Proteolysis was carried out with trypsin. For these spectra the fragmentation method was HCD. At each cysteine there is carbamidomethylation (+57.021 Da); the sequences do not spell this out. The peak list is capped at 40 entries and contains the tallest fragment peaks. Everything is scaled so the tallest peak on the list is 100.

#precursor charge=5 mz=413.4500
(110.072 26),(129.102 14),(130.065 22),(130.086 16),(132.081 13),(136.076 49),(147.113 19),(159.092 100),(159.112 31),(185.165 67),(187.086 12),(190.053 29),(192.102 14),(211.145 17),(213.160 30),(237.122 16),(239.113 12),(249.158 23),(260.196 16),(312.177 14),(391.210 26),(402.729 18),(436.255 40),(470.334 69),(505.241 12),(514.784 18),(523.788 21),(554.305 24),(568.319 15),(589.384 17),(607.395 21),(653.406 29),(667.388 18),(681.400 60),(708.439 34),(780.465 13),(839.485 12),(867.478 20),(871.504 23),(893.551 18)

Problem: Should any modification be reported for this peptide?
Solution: Nope.

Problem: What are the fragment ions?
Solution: y1 147.113 | y2 260.196 | y4 470.334 | y5 607.395 | y6 708.439 | y7 871.504 | y7 2+ 436.255 | b2 213.160 | b8 780.465 | b9 893.551 | y1-H2O 129.102 | y1-NH3 130.086 | a2 185.165 | int(PL) 211.145 | int(TH) 239.113 | immonium H 110.072 | immonium Y 136.076 | immonium W 159.092

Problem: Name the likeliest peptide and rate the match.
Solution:
- VLSVARPGLWLYTHPLIK, probability 99%

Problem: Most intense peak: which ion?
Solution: The ion observed at m/z 159.092 is immonium W. It represents the immonium ion of tryptophan.